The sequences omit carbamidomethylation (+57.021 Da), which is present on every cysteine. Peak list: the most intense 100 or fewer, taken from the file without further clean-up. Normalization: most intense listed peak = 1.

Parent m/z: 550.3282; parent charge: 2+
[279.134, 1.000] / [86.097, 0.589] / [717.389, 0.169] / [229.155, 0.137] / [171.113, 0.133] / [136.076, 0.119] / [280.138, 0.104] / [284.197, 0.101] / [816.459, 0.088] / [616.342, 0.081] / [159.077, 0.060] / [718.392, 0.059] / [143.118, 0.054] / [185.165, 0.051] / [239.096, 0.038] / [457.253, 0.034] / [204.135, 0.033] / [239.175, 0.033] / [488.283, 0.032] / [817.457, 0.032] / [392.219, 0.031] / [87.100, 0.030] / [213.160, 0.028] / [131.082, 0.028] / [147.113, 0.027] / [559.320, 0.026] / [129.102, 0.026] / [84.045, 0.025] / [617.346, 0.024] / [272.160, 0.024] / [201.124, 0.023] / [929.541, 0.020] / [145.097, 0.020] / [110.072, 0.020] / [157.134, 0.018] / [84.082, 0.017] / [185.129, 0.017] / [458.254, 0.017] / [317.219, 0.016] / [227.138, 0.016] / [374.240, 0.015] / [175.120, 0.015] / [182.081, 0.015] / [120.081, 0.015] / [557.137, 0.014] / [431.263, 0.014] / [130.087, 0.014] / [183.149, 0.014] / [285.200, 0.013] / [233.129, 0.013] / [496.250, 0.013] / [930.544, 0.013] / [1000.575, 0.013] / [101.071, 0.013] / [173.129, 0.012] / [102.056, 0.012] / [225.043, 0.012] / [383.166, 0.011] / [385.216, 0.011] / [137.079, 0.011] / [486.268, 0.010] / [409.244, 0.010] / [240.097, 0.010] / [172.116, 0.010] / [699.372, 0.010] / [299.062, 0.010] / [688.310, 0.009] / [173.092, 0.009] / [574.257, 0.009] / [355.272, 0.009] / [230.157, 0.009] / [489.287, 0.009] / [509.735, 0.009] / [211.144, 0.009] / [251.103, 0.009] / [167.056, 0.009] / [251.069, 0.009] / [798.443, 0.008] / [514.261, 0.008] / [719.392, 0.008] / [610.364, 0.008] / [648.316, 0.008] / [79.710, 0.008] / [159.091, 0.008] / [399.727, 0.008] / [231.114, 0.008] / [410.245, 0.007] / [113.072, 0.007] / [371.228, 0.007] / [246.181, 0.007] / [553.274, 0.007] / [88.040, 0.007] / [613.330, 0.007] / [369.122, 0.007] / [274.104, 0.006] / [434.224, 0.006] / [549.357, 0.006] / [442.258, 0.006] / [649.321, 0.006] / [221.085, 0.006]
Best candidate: VAIVTGAGGGLGK, probability 0.99
Elemental formula: C48H86N14O15
Calculated mass: 1098.6397 Da
Matched intensity: 49%
Bonds covered: 12 of 12
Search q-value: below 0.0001
Neutral mass: 1098.642 Da
Order not shown by the fragments: none
Explained peaks: 147.113 = y1; 204.135 = y2; 317.219 = y3; 374.240 = y4; 431.263 = y5; 488.283 = y6; 559.320 = y7; 616.342 = y8; 717.389 = y9; 816.459 = y10; 929.541 = y11; 1000.575 = y12; 171.113 = b2; 284.197 = b3; 129.102 = y1-H2O; 130.087 = y1-NH3; 699.372 = y9-H2O; 798.443 = y10-H2O; 399.727 = y10-H2O++; 143.118 = a2; 131.082 = internal-TG-CO; 157.134 = internal-AI-CO; 159.077 = internal-TG; 173.129 = internal-VT-CO; 185.129 = internal-AI; 185.165 = internal-IV-CO; 201.124 = internal-VT; 213.160 = internal-IV; 371.228 = internal-IVTG; 84.082 = imm. K-NH3; 86.097 = imm. L/I; 87.100 = imm. L/I 13C; 172.116 = b2 13C; 285.200 = b3 13C; 489.287 = y6 13C; 617.346 = y8 13C; 718.392 = y9 13C; 719.392 = y9 13C2; 817.457 = y10 13C; 930.544 = y11 13C

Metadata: Enzyme used for proteolysis: trypsin. Fragmentation = HCD.